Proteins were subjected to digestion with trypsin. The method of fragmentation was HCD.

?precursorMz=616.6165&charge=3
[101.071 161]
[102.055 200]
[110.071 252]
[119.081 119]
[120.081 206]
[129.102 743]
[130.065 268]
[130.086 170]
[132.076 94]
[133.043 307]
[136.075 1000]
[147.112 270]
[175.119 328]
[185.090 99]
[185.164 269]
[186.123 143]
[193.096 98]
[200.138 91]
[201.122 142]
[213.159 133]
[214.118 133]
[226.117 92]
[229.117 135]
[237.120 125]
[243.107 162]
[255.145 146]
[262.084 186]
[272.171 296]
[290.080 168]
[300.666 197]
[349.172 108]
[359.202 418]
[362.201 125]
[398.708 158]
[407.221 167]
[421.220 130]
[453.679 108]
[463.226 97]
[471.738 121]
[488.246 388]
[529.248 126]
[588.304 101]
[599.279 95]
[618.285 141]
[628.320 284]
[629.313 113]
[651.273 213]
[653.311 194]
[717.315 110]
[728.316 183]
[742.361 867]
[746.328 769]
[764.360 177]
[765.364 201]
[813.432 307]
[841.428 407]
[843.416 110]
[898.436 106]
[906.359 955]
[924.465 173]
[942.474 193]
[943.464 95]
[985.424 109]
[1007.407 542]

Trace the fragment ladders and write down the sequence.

Precursor neutral mass is 1846.828 Da (m/z 616.6165, charge state 3+).

y ions, from the C-terminus, starting at water plus a proton (19.018):
y1 175.119: +156.101 = R
y2 272.171: +97.052 = P
y3 359.202: +87.031 = S
y4 488.246: +129.044 = E
y6 746.328: +258.082 = perhaps E + E
y7 906.359: +160.031 = C(+57.02)
y8 1007.407: +101.048 = T
Gap between the last y ion and the whole peptide (MH+): 840.43 = a stretch that the mass alone does not identify

b ladder (N-terminus first), start = proton (1.007):
b(n) 529.248: +528.241 = a stretch that the mass alone does not identify
b(n) 628.320: +99.072 = V
b(n) 742.361: +114.041 = N
b(n) 841.428: +99.067 = V
b(n) 942.474: +101.046 = T

Together the steps give <528.241>VNVTC[Carbamidomethyl]<258.082>ESPR, with each open stretch written as its mass.

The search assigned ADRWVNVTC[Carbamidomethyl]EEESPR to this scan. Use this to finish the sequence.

ADRW weighs 528.244, for the gap of 528.241.
EE weighs 258.085, for the gap of 258.082.
Whole peptide: calculated 1846.827 Da, measured 1846.828.

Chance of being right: 99%
Peak labels: 175.119 -> y(1) +R | 272.171 -> y(2) +P | 359.202 -> y(3) +S | 488.246 -> y(4) +E | 746.328 -> y(6) +EE | 906.359 -> y(7) +C[Carbamidomethyl] | 453.679 -> y(7)^2 | 1007.407 -> y(8) +T | 529.248 -> b(4) | 628.320 -> b(5) +V | 742.361 -> b(6) +N | 841.428 -> b(7) +V | 421.220 -> b(7)^2 | 942.474 -> b(8) +T | 471.738 -> b(8)^2 | 255.145 -> y(2)-NH3 | 599.279 -> y(5)-H2O | 728.316 -> y(6)-H2O | 924.465 -> b(8)-H2O | 463.226 -> b(8)-NH3^2 | 813.432 -> a(7) | 185.090 -> internal SP | 186.123 -> internal VN-CO | 201.122 -> internal VT | 214.118 -> internal VN | 262.084 -> internal TC[Carbamidomethyl] | 290.080 -> internal C[Carbamidomethyl]E | 102.055 -> immonium E | 133.043 -> immonium C(cam)